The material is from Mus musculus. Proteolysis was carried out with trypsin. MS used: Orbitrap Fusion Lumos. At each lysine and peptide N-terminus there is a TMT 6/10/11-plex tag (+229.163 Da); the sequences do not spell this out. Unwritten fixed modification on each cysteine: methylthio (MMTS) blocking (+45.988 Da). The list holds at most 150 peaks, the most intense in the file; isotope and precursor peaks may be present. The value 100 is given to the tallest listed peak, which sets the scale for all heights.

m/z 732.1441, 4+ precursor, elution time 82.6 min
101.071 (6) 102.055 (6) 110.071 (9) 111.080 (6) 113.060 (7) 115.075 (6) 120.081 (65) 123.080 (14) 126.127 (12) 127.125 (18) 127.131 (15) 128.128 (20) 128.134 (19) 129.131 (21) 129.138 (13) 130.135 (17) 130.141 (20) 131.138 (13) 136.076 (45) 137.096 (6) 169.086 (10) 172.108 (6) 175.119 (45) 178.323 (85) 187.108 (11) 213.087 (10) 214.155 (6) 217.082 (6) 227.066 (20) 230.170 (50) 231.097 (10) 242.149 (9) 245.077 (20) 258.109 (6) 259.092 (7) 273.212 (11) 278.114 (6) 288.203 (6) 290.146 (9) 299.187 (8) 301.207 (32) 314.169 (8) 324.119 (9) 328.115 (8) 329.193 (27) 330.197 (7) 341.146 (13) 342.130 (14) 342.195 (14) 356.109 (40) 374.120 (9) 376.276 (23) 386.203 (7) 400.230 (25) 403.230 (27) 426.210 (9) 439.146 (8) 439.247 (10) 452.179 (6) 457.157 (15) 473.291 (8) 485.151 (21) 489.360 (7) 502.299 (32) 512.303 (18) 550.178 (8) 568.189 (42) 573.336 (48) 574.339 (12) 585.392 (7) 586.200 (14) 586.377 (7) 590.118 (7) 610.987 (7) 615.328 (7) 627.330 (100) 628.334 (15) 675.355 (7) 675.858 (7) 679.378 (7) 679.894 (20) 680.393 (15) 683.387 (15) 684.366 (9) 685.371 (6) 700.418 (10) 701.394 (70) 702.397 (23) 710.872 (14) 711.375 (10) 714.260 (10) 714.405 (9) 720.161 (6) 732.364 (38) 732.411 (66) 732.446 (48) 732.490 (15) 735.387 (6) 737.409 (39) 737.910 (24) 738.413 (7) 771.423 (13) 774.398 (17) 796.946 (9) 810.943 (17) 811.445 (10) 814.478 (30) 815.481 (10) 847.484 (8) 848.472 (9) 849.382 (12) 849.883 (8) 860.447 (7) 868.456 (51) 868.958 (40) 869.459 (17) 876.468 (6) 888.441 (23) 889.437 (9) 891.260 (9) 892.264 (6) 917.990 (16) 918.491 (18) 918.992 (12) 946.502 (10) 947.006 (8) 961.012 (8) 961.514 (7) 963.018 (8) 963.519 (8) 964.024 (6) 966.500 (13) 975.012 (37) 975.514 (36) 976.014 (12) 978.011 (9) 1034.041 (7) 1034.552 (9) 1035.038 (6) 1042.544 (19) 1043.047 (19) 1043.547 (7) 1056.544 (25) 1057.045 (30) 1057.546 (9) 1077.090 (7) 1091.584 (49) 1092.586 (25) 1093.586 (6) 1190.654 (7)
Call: APNDFNLKDFN[Deamidated]VGGYIQAVLDR
P(correct): 99%
Modifications: deamidation on N11 | Elemental formula: C127[13C]8H207N31[15N]2O39 | Error: +1.2 ppm | Bonds covered: 20 of 21 | Residues the ladder does not order: P2-N3
Fragment annotation:
- imm Q, 101.07
- imm F, 120.08
- reporter, 126.13
- reporter, 127.13
- reporter, 127.13
- reporter, 128.13
- reporter, 128.13
- reporter, 129.13
- reporter, 129.14
- reporter, 130.14
- reporter, 130.14
- reporter, 131.14
- imm Y, 136.08
- y1, 175.12
- int IQ-CO, 214.16
- cleaved tag, 230.17
- int IQ, 242.15
- a1, 273.21
- int GGY, 278.11
- y2, 290.15
- b1, 301.21
- y6-H2O(2+), 342.20
- y3-NH3, 386.20
- y3, 403.23
- int KD, 473.29
- y4, 502.30
- b3, 512.30
- y5, 573.34
- y5+i, 574.34
- int NLK, 585.39
- int LKD, 586.38
- b4, 627.33
- b4+i, 628.33
- b8(2+), 679.89
- b8(2+)+i, 680.39
- y6-H2O, 683.39
- y6-NH3, 684.37
- y6-NH3+i, 685.37
- int NLKD, 700.42
- y6, 701.39
- y6+i, 702.40
- int KDFN[Deamidated], 735.39
- b9(2+), 737.41
- b9(2+)+i, 737.91
- b9(2+)+2i, 738.41
- b5, 774.40
- b10(2+), 810.94
- b10(2+)+i, 811.45
- y7, 814.48
- y7+i, 815.48
- a6, 860.45
- b11(2+), 868.46
- b11(2+)+i, 868.96
- b11(2+)+2i, 869.46
- b6, 888.44
- b6+i, 889.44
- b12(2+), 917.99
- b12(2+)+i, 918.49
- b12(2+)+2i, 918.99
- b13(2+), 946.50
- b13(2+)+i, 947.01
- y15(2+), 963.02
- y15(2+)+i, 963.52
- y15(2+)+2i, 964.02
- b14-NH3(2+), 966.50
- b14(2+), 975.01
- b14(2+)+i, 975.51
- b14(2+)+2i, 976.01
- b15(2+), 1056.54
- b15(2+)+i, 1057.05
- b15(2+)+2i, 1057.55
- y10, 1091.58
- y10+i, 1092.59
- y10+2i, 1093.59
- y11, 1190.65